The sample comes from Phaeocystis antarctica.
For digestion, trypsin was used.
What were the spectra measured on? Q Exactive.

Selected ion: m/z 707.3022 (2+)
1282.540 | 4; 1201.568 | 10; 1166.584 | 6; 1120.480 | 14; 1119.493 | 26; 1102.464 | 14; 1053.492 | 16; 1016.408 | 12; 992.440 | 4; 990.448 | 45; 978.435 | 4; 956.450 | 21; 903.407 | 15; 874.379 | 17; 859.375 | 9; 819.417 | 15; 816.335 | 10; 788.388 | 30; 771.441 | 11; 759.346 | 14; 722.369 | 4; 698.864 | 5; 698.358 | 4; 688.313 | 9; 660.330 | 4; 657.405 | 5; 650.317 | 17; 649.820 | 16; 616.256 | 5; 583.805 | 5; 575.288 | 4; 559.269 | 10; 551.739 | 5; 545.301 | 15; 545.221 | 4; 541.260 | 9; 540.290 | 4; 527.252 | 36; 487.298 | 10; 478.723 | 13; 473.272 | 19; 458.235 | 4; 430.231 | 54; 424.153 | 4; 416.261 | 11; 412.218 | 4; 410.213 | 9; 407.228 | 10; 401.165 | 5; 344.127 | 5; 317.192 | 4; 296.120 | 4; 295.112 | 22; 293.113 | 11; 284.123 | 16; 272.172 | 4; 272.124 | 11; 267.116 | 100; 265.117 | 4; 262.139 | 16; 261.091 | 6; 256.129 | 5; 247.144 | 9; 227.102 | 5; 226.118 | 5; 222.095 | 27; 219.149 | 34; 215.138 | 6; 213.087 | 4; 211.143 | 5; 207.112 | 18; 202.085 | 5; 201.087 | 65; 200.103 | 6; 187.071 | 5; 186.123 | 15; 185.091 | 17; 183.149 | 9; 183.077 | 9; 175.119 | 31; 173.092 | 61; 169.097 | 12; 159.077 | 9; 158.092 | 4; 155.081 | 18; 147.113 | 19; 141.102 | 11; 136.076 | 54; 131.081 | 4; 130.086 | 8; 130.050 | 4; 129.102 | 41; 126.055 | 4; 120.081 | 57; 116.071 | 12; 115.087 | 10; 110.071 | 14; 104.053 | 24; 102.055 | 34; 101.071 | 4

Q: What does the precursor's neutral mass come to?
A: 1412.590 Da, from (m/z − 1.00728) × 2.

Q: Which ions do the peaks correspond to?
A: 175.119 = y1 +R; 317.192 = y3 +AA; 416.261 = y4 +V; 545.301 = y5 +E; 660.330 = y6 +D; 788.388 = y8 +GA; 903.407 = y9 +D; 990.448 = y10 +S; 1119.493 = y11 +E; 295.112 = b2 +MY; 424.153 = b3 +E; 158.092 = y1-NH3; 1102.464 = y11-NH3; 551.739 = y11-NH3²⁺; 267.116 = a2; 102.055 = imm E; 104.053 = imm M; 136.076 = imm Y

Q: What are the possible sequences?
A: MYESDGADEVAAR
P(correct): 99%
Close rivals: -

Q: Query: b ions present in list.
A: b2 and b3.

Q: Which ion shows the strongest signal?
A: At m/z 267.116 the ion is a2, which denotes the first 2 residues (MY), charge 1+, minus CO.

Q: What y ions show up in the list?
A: y1, y3, y4, y5, y6, y8, y9, y10 and y11.